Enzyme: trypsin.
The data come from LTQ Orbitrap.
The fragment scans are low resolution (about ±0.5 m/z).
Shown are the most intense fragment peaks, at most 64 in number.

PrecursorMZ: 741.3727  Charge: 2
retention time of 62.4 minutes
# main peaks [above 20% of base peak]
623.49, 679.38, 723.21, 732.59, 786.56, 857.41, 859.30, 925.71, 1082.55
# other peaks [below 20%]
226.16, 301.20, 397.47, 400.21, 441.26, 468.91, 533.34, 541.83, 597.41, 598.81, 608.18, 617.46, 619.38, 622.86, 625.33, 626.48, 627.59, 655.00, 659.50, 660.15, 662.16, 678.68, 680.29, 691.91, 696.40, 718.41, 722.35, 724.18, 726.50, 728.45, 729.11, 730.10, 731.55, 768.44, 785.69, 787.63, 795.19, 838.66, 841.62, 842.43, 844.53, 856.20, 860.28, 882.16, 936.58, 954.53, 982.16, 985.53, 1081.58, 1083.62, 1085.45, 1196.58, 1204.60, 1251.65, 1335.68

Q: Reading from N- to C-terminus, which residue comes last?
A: Arginine, R.

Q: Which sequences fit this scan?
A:
* DNEGNEVVPKPQR (85%)

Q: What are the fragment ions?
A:
1082.55	b10
857.41	b8
732.59	precursor-H2O^2
541.83	b10^2
400.21	y3
1083.62	b10+i
625.33	y5
936.58	b9-H2O
954.53	b9

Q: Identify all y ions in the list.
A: y3 and y5.

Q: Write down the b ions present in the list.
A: b8, b9 and b10.

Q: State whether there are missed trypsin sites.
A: No.

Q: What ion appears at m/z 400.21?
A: mz=400.21; ion=y3; description=the last 3 residues (PQR), charge 1+